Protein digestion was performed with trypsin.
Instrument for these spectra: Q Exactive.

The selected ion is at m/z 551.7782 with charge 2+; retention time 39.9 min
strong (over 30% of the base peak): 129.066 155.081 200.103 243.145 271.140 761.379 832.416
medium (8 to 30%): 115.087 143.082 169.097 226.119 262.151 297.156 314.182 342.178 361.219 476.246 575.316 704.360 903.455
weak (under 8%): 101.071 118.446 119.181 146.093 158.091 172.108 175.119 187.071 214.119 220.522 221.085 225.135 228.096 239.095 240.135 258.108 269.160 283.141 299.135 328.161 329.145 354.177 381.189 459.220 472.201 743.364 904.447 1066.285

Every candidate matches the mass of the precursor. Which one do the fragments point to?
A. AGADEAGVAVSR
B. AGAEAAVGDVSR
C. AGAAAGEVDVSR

C fits best. In terms of matched b and y ions, the counts are 6 for A, 8 for B and 14 for C.

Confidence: high
Fragment ions:
101.071,a2
115.087,internal AA-CO
129.066,b2
143.082,internal AA
158.091,y1-NH3
172.108,a3
175.119,y1
187.071,internal GE
200.103,b3
214.119,internal AAA
243.145,a4
258.108,internal AGE
262.151,y2
271.140,b4
314.182,a5
329.145,internal AAGE
342.178,b5
361.219,y3
381.189,y7++
459.220,y4-NH3
476.246,y4
575.316,y5
704.360,y6
743.364,y7-H2O
761.379,y7
832.416,y8
903.455,y9